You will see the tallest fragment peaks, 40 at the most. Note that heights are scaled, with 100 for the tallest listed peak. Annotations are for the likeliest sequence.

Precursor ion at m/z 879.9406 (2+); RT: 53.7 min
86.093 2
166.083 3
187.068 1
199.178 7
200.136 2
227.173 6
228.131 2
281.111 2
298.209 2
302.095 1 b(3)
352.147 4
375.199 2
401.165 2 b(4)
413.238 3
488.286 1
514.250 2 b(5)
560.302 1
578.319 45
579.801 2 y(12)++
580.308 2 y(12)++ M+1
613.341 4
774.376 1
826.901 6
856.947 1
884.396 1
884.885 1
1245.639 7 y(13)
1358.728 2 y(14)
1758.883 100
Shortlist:
1) N[Deamidated]GEVISPPEGSGSISSLK - 55%

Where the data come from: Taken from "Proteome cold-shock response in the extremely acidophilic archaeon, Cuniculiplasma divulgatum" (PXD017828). Organism: Cuniculiplasma divulgatum. Recorded for this sample: strain: S5 (JCM 30642T); material: cells; medium: modified DSMZ medium 88. Protease: trypsin.